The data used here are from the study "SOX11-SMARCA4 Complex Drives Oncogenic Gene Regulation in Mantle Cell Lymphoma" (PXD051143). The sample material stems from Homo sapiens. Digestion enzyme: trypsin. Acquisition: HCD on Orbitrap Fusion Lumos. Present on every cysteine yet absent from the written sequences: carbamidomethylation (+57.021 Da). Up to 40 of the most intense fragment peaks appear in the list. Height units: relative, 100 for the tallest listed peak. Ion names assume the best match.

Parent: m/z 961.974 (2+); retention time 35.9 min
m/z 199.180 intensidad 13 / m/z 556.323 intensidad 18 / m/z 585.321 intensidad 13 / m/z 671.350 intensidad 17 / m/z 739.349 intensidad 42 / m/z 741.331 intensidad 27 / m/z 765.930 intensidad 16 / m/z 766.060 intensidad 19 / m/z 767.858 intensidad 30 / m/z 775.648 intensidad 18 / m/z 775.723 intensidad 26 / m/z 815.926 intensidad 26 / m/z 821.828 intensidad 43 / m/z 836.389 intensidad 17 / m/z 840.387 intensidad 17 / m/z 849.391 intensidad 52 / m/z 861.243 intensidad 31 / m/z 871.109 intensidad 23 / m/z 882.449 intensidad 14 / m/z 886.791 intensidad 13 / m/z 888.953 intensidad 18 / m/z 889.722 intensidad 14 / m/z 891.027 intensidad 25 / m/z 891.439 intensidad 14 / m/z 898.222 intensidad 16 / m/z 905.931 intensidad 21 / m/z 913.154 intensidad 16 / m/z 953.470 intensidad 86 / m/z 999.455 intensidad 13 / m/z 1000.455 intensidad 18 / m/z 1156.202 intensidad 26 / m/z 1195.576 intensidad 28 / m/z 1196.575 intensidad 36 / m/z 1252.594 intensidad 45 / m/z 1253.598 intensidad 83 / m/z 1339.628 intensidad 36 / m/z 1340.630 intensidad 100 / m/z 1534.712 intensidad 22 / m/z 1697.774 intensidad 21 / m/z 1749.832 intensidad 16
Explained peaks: 836.39 y8; 999.46 y9 +Y; 1195.58 y11 +PV; 1252.59 y12 +G; 1339.63 y13 +S; 671.35 b6; 199.18 a2; 1196.58 y11 isotope
Top candidate: ILYGHSGPVYGASFSPDR [90%]
Modifications: none; Intensity explained: 18%; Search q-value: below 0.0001; Species: Homo sapiens; Neutral mass: 1921.933 Da; Residues the ladder does not order: I1-H5, P8-V9, G11-R18